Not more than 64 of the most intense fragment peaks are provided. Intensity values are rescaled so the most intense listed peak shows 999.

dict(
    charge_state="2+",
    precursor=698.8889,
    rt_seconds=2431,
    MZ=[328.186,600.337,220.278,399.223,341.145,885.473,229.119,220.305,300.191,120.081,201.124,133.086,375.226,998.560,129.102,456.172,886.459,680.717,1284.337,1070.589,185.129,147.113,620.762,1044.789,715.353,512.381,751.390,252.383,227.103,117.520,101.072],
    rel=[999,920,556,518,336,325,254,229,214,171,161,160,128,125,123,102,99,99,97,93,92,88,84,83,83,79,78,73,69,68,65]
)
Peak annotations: y1 +K 147.113; y3 +DL 375.226; y5 +PQ 600.337; y6 +D 715.353; y8 +GI 885.473; y9 +L 998.560; b2 +(+27.99)-SL 229.119; b3 +V 328.186; b4 +A 399.223; y1-H2O 129.102; a2 201.124; a3 300.191; internal AL 185.129; internal DPQ 341.145; internal DPQD 456.172; immonium Q 101.072
Putative IDs:
1. (+27.99)-SLVALGIDPQDLK [80%]
2. S(+27.99)LVALGIDPQDLK [10%]
Protein match: Cell division control protein 53 (CDC53, Q12018); Measured neutral mass: 1395.763 Da

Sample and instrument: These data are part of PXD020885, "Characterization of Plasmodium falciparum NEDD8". Origin (species): Saccharomyces cerevisiae. Experimental condition: strain: BY4741; material: anti-HA immunoprecipitate of cell lysate; genotype: rub1 deletion expressing HA-tagged P. falciparum NEDD8; treatment: anti-HA immunoprecipitation; medium: YPD; extract: in-gel tryptic digest. Proteolysis was carried out with trypsin. Fragment spectra were generated by HCD and measured on Q Exactive HF.